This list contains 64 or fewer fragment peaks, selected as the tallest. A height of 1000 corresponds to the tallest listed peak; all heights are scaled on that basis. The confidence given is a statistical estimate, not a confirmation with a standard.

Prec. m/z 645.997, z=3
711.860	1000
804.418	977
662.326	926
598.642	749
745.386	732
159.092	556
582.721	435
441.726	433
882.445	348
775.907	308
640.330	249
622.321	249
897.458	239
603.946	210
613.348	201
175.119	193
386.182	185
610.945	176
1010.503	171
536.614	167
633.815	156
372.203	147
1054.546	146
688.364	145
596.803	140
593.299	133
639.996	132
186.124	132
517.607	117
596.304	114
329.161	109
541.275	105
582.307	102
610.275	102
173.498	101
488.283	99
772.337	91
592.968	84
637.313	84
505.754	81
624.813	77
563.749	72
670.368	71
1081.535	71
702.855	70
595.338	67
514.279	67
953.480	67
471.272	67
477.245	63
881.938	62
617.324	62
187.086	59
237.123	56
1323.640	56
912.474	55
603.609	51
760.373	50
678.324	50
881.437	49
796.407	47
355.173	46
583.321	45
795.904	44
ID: AAWGKVGGQAGAHGAEALER
Match confidence: secure, 99%
Modified residues: none | Elemental formula: C83H130N28O26 | Calculated mass: 1934.9711 Da | Intensity explained: 83% | Bonds covered: 17 of 19 | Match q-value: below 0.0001 | Neutral mass: 1934.969 Da | Stretches of unproven order: G8-Q9, L18-E19
Peak assignments: 175.119: y1, 488.283: y4, 617.324: y5, 688.364: y6, 745.386: y7, 882.445: y8, 441.726: y8^2, 953.480: y9, 477.245: y9^2, 1010.503: y10, 505.754: y10^2, 1081.535: y11, 541.275: y11^2, 633.815: y13^2, 1323.640: y14, 662.326: y14^2, 711.860: y15^2, 775.907: y16^2, 804.418: y17^2, 536.614: y17^3, 897.458: y18^2, 598.642: y18^3, 622.321: y19^3, 329.161: b3, 386.182: b4, 514.279: b5, 613.348: b6, 670.368: b7, 1054.546: b12, 596.304: b13^2, 624.813: b14^2, 760.373: b17^2, 881.437: b19^2, 702.855: y15-H2O^2, 795.904: y17-NH3^2, 595.338: b6-H2O, 639.996: parent-H2O^3, 640.330: parent-NH3^3, 186.124: internal-GK, 372.203: internal-WGK, 471.272: internal-WGKV, 159.092: Imm-W, 596.803: b13^2 13C, 796.407: y17-NH3^2 13C, 881.938: b19^2 13C

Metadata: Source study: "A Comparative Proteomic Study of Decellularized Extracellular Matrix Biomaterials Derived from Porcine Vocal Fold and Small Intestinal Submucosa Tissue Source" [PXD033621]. In terms of species, the sample is from Sus scrofa. The sample: material: vocal fold; treatment: native (not decellularized). Digested with trypsin. Note that the instrument was Orbitrap Fusion.